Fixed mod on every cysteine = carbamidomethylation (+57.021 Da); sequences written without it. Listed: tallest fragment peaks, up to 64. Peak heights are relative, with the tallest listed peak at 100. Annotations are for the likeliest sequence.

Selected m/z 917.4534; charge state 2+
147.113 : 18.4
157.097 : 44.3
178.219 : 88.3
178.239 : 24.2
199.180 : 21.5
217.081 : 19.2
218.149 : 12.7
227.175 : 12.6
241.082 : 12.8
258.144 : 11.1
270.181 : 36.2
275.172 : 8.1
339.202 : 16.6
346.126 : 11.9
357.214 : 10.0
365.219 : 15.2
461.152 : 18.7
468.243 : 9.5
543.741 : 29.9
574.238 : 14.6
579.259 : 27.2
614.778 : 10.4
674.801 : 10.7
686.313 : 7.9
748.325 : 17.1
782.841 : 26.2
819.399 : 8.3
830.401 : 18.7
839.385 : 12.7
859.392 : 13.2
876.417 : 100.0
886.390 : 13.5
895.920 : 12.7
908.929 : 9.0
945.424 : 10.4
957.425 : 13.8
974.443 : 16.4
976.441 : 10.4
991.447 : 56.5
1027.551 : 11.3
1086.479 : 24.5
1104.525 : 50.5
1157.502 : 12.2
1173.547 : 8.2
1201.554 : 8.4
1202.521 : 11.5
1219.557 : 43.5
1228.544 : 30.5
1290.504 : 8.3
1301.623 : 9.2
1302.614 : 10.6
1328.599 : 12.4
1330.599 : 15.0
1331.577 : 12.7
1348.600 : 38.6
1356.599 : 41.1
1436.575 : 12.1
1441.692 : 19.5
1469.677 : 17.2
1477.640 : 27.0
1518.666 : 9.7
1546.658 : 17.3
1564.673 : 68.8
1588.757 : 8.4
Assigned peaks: 1356.60: b13 | 1228.54: b12 | 543.74: b10^2+ | 579.26: b11^2+ | 1086.48: b10 | 1441.69: a14 | 147.11: y1 | 1469.68: b14 | 365.22: y3 | 957.43: b9 | 886.39: b8 | 218.15: y2 | 1328.60: a13 | 1157.50: b11 | 614.78: b12^2+ | 908.93: parent-NH3^2+ | 686.31: b6
Best candidate: EAERAEAEAEAAQIFAK, probability 99%
PTMs: none | Formula: C78H124N22O29 | Theoretical neutral mass: 1832.8905 Da | Intensity explained: 23% | Cleavages seen: 10 of 16 | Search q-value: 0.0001 | Precursor neutral mass: 1832.892 Da | Order not shown by the fragments: E1-E6, A7-E8

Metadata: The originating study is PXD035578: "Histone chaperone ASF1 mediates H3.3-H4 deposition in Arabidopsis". This one is from Arabidopsis thaliana. Sample details: strain: Col-0; method: IP-MS, 140 min gradient, Orbitrap. The protein sample was treated with trypsin for digestion. The experiment used HCD for fragmentation.